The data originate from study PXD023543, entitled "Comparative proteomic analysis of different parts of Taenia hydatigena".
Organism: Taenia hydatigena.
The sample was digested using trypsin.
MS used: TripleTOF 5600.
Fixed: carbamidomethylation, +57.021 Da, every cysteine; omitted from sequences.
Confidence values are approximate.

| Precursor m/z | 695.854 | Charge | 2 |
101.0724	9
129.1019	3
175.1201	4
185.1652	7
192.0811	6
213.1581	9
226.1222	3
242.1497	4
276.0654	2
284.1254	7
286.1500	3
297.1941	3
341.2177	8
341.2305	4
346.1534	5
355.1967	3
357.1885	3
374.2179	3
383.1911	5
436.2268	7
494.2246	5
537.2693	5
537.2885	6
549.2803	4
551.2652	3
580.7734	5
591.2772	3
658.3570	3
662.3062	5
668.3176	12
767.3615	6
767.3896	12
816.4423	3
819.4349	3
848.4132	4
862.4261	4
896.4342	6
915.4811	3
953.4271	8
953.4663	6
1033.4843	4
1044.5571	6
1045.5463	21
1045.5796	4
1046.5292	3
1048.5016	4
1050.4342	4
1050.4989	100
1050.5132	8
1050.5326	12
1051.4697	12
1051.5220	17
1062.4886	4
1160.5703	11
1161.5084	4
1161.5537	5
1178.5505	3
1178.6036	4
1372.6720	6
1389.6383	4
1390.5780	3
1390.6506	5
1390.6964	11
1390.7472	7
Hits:
* VLQPGEVMYQAR (confidence 90%)
Modifications: none | Formula: C61H99N17O18S | Backbone bonds with an ion: 9 of 11 | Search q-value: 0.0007 | Measured neutral mass: 1389.693 Da | Residues whose order the peaks leave open: V1-L2, Q10-A11
Assigned peaks: y9 (1050.4989); y6 (767.3896); y5 (668.3176); y10-H2O (1160.5703); b2 (213.1581); b3 (341.2177); PGE internal (284.1254); a2 (185.1652); y7 (896.4342); y8 (953.4663); y4 (537.2693); y10-NH3 (1161.5537); PGEV internal (383.1911); y10-H2O^2 (580.7734); y1 (175.1201); LQ internal (242.1497); y9-NH3 (1033.4843); y3-NH3 (357.1885); y10 (1178.5505); y3 (374.2179)